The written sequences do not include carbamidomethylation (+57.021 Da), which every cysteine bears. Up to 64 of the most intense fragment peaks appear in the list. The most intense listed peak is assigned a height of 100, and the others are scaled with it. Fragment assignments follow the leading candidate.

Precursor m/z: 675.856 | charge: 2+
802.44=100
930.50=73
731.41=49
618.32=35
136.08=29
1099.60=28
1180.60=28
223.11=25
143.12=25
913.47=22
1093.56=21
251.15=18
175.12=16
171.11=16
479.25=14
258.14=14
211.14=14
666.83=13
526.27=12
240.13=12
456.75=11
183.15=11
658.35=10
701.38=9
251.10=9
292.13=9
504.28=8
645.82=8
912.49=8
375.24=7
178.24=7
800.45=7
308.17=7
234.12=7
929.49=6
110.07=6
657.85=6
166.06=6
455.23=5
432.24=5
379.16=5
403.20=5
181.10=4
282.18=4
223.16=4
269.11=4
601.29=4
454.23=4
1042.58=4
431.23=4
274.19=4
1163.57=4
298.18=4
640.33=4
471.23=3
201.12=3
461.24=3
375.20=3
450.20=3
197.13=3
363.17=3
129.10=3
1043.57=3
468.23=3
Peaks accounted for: {"y1 +R": 175.12, "y2 +V": 274.19, "y3 +T": 375.24, "y4 +E": 504.28, "y5 +N": 618.32, "y6 +L": 731.41, "y7 +A": 802.44, "y8 +Q": 930.50, "y9 +Y": 1093.56, "y10 +S": 1180.60, "b2 +GL": 171.11, "b3 +S": 258.14, "y5-17": 601.29, "y8-18": 912.49, "y8-17": 913.47, "y8-18(2+)": 456.75, "y10-17": 1163.57, "b3-18": 240.13, "b4-18": 403.20, "a2": 143.12, "internal LS": 201.12, "internal SY-28": 223.11, "internal SY": 251.10, "internal YQ": 292.13, "internal YQA": 363.17, "internal SYQ": 379.16, "internal SYQA": 450.20, "imm(Y)": 136.08}
Sequence: GLSYQALNETVR 99%
Modifications: none; Monoisotopic mass: 1349.6939 Da; Explained intensity: 68%; Cleavages seen: 10 of 11; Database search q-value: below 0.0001; Residues the ladder does not order: G1-L2

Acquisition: Organism of origin: Moorella thermoacetica ATCC 39073. Sample details: strain: ATCC 39073. Proteins were subjected to digestion with trypsin. Fragmentation was carried out by HCD, with Orbitrap Fusion Lumos as the instrument.